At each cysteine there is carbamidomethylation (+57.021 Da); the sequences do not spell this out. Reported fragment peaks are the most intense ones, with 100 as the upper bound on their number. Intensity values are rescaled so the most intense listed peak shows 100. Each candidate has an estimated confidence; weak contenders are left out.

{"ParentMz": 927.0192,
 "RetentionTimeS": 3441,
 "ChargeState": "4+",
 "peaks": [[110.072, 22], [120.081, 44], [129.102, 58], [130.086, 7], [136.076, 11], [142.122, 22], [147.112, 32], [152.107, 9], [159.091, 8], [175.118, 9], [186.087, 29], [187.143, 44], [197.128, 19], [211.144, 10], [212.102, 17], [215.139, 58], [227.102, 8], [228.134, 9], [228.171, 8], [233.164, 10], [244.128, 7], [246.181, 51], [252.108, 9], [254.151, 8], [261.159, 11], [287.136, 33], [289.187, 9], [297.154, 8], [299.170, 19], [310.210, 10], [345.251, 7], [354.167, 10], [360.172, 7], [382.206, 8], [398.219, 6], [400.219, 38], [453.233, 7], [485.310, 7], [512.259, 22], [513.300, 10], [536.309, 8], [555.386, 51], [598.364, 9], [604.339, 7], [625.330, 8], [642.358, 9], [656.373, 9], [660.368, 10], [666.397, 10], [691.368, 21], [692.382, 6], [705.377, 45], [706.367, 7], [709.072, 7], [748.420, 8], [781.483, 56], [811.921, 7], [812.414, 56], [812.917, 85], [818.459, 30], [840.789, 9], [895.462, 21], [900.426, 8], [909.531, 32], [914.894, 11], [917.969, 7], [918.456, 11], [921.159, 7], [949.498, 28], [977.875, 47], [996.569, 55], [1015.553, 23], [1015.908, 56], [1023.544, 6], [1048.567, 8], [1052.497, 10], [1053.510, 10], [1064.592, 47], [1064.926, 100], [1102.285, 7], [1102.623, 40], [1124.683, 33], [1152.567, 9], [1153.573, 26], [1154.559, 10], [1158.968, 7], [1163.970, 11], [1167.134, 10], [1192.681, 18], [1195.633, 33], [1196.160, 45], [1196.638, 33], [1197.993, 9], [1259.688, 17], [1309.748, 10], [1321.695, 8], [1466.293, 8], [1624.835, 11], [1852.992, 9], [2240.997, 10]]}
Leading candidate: LTGQLFLGGSIVKGGPVQVLEDEELKSQPEPLVVK via the M+1 peak
Probability correct: 0.90
Could also be: none close
PTMs: none; Elemental formula: C168H279N41O52; Calculated monoisotopic mass: 3703.0448 Da; Explained intensity: 54%; Cleavages seen: 18 of 34; Taxon: Homo sapiens; Measured neutral mass: 3704.048 Da (M+1 peak); Order taken from the database: L1-T2, G3-Q4, G8-V12, G15-V19, L20-D22, E23-L25, P29-E30, P31-L32
Explained peaks: 1064.926 [y30+++ isotope] | 129.102 [y1-H2O] | 215.139 [b2] | 781.483 [y7] | 996.569 [y9] | 555.386 [y5] | 246.181 [y2] | 977.875 [y28+++] | 1064.592 [y30+++] | 120.081 [imm. F] | 187.143 [a2] | 1102.623 [y31+++ isotope] | 400.219 [b4] | 287.136 [int(TGQ)] | 1124.683 [y10] | 1195.633 [y22++] | 147.112 [y1] | 909.531 [y8] | 1015.553 [y29+++] | 197.128 [b2-H2O] | 299.170 [int(GQL)] | 212.102 [int(GGP)] | 1259.688 [y23++] | 1163.970 [y33+++] | 1167.134 [y21++] | 310.210 [int(PLV)] | 513.300 [b5] | 660.368 [b6] | 642.358 [b6-H2O] | 1852.992 [y16] | 228.134 [int(LGG)] | 536.309 [int(PEPLV)] | 228.171 [y2-H2O] | 748.420 [y13++] | 254.151 [b3-H2O] | 382.206 [b4-H2O] | 1466.293 [y28++] | 485.310 [a5] | 345.251 [y3] | 1102.285 [y31+++] | 130.086 [y1-NH3]

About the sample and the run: The biological source of the sample is Homo sapiens. Proteolytic enzyme: trypsin. Fragmentation type: HCD.